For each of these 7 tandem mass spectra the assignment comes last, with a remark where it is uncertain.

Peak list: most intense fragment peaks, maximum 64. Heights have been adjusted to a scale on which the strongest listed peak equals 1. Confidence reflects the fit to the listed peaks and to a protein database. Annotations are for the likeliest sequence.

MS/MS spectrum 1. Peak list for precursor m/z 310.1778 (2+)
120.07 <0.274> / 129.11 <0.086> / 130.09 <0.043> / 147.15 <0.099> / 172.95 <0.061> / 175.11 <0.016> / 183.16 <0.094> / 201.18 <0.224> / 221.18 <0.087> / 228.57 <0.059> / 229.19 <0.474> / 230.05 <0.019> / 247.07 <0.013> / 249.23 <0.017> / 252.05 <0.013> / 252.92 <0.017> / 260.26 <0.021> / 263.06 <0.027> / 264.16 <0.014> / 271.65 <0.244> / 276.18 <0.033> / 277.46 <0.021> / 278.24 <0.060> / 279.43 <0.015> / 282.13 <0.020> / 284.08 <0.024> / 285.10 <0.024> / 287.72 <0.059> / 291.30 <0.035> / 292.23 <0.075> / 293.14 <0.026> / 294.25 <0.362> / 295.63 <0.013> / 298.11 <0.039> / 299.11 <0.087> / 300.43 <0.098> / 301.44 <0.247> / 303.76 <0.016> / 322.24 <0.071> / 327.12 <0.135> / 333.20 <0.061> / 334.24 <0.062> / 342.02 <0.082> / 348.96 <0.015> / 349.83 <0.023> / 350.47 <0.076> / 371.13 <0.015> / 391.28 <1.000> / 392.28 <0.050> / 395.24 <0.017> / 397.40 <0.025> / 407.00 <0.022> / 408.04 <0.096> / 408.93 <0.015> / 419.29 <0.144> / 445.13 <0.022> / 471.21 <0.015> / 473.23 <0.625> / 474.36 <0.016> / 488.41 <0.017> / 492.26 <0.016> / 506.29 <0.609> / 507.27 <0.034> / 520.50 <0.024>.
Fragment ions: no assignments
Putative peptide: unidentified

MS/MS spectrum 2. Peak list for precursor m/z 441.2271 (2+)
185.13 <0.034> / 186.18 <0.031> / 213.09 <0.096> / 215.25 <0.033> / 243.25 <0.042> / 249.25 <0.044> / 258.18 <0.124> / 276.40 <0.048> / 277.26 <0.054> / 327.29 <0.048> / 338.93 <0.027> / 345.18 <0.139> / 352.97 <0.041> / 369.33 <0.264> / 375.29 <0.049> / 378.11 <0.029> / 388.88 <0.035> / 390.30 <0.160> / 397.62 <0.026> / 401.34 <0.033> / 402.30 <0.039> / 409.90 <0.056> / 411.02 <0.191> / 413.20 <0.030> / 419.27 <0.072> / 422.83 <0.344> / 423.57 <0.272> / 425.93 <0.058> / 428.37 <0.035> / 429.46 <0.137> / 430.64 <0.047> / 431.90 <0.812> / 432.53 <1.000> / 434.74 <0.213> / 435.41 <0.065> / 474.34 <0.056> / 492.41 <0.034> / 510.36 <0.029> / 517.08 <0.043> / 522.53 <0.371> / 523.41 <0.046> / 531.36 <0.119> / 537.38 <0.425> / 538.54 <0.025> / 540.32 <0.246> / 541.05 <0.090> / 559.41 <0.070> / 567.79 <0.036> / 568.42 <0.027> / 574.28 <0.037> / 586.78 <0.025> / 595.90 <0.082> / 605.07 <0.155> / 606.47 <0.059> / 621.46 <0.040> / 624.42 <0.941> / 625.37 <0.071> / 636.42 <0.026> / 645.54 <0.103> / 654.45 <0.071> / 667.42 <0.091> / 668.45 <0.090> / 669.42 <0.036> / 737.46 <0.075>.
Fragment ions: 390.30 (y3) | 537.38 (y4) | 624.42 (y5) | 737.46 (y6) | 369.33 (y6^2+) | 258.18 (b3) | 345.18 (b4) | 492.41 (b5) | 327.29 (b4-H2O) | 474.34 (b5-H2O) | 432.53 (p-H2O^2+) | 538.54 (y4 M+1) | 625.37 (y5 M+1)
Putative peptide: SGLSFNTR (prob. 0.90)
Elemental formula: C37H60N12O13
Bonds covered: 4 of 7

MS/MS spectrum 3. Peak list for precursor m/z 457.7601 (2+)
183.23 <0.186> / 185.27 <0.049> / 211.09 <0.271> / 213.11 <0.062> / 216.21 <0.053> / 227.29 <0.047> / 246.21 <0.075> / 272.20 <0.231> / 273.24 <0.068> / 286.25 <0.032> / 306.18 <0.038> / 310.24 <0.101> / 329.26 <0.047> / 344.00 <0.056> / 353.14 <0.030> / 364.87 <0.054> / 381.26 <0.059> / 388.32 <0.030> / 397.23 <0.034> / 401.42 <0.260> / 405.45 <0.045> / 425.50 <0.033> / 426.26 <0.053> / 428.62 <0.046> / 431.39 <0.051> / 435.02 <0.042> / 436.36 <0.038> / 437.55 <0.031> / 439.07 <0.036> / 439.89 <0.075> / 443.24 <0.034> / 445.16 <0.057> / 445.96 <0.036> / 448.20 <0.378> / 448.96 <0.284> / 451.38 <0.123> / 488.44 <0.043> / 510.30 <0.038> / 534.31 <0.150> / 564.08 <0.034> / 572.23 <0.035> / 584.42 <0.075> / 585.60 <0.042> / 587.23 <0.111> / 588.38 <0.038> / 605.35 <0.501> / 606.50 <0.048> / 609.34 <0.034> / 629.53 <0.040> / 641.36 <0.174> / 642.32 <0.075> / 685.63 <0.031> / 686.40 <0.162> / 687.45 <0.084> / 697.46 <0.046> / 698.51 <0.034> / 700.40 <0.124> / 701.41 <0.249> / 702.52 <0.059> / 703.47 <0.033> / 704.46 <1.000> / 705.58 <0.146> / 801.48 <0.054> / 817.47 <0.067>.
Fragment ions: no assignments
Putative peptide: not identified

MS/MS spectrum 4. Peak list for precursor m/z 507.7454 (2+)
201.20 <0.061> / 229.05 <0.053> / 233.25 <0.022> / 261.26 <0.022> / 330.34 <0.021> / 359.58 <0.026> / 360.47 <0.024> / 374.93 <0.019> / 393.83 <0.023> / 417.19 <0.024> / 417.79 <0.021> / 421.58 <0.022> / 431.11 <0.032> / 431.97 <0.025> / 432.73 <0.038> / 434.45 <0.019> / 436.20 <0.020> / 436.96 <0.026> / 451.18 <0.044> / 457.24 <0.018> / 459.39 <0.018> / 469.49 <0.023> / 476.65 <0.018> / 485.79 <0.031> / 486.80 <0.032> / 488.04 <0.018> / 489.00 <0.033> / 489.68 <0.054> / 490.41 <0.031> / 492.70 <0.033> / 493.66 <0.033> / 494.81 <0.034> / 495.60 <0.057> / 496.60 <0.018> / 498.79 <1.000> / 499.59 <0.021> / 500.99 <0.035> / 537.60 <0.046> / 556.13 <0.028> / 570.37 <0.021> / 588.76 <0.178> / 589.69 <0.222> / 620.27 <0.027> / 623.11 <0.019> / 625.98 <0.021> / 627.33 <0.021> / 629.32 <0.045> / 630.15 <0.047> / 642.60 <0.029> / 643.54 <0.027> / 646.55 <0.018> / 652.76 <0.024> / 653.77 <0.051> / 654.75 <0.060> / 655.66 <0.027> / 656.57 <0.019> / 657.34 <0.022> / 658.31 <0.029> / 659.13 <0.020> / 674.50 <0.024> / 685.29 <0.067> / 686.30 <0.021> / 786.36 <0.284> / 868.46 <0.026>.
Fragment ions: no assignments
Putative peptide: no confident match

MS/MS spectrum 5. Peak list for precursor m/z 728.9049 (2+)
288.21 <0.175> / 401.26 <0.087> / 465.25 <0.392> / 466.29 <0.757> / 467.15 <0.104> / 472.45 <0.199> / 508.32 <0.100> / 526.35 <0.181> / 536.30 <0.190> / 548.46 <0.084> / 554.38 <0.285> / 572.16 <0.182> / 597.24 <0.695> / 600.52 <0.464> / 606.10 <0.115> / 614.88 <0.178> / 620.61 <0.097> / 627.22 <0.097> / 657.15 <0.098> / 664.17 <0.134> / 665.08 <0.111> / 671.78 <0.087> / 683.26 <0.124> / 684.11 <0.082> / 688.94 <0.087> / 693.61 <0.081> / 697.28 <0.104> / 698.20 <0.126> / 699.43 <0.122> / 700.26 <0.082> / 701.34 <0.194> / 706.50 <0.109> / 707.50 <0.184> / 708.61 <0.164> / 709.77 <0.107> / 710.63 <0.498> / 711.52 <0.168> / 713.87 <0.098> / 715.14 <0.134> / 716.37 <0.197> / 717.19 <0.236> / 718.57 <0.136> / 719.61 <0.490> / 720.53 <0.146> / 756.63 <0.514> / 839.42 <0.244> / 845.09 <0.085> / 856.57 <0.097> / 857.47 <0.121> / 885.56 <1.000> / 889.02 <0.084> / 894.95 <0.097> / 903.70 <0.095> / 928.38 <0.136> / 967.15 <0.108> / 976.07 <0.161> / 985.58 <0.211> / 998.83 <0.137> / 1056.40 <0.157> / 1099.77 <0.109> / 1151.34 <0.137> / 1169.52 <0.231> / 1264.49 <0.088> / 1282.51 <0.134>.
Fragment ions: no assignments
Putative peptide: unknown

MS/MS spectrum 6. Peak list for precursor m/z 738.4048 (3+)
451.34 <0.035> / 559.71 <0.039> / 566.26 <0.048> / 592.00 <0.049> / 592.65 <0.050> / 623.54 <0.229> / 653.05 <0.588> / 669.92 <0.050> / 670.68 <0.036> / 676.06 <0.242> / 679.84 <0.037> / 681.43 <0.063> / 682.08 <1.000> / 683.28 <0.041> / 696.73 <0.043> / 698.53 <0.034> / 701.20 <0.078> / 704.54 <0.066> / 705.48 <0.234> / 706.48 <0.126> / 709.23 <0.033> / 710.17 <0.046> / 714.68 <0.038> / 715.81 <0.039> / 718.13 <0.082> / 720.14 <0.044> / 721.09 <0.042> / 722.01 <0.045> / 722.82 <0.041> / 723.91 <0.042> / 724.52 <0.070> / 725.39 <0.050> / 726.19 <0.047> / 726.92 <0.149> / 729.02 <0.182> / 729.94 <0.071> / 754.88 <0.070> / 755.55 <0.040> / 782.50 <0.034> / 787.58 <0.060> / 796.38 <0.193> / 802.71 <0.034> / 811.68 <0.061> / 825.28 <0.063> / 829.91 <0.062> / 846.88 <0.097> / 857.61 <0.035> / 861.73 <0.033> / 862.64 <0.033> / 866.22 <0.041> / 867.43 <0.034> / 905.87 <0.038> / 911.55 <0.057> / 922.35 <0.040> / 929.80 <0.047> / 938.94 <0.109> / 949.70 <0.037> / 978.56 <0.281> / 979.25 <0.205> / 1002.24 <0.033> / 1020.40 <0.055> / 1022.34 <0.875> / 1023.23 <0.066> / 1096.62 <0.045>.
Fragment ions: 705.48 (y7) | 978.56 (y18^2+) | 653.05 (y18^3+) | 1022.34 (y19^2+) | 724.52 (b7) | 706.48 (y7 M+1)
Putative peptide: AVSPQQLQDAKDNIIGGFALK (prob. 0.95)
Elemental formula: C98H161N27O31
Bonds covered: 4 of 20

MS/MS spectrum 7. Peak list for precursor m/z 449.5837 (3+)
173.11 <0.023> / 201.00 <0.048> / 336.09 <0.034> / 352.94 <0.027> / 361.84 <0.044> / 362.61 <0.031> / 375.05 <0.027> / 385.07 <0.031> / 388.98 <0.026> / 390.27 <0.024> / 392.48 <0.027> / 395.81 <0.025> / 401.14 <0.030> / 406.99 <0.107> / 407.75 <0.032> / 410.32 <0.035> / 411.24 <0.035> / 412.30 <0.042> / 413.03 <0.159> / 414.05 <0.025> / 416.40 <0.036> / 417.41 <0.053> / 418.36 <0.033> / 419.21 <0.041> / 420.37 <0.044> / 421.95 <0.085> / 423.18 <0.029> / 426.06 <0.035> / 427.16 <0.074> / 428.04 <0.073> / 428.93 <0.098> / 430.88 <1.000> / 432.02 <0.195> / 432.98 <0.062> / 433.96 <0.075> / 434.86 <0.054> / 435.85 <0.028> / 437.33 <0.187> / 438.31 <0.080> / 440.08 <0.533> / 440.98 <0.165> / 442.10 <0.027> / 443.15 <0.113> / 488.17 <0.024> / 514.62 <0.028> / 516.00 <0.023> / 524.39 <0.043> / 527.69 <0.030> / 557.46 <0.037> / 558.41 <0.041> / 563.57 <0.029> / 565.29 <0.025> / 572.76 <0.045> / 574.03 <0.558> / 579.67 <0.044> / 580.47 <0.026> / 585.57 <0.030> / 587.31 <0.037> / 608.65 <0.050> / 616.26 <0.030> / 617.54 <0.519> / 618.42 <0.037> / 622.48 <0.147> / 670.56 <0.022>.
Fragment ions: no assignments
Putative peptide: no confident match

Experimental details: Organisms in this study: Bathymodiolus thermophilus and Bathymodiolus azoricus. Cleaved with trypsin. Fragment m/z values are accurate only to about 0.5.